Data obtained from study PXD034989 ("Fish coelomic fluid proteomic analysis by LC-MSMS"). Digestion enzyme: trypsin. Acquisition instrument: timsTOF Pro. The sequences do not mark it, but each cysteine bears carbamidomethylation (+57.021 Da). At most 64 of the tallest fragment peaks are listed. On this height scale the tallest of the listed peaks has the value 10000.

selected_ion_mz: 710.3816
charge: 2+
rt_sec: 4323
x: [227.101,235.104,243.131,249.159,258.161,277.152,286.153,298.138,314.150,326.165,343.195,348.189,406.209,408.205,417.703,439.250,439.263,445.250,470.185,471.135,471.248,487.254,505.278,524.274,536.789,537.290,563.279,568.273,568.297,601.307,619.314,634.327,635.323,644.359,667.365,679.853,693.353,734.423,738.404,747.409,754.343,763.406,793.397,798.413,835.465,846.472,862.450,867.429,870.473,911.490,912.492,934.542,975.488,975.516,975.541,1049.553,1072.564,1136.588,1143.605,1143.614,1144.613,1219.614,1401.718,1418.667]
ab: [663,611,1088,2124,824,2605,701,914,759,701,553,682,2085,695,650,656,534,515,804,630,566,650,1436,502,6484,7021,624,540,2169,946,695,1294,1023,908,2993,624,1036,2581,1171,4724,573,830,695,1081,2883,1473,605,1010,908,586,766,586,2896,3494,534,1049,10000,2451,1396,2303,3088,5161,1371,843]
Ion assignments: 249.16 a2 | 277.15 b2 | 298.14 internal APE | 348.19 b3 | 406.21 y3 | 445.25 b4 | 505.28 y4 | 536.79 y9^2 | 537.29 y9^2 iso1 | 568.30 internal PEVLE | 634.33 y5 | 667.37 internal PEVLEV | 747.41 y6 | 846.47 y7 | 975.52 y8 | 1072.56 y9 | 1143.61 y10
Leading candidate: YLAPEVLEVMQK, 0.99
Modified residues: none
Chemical formula: C65H106N14O19S
Calculated mass: 1418.7479 Da
Backbone bonds with an ion: 8 of 11
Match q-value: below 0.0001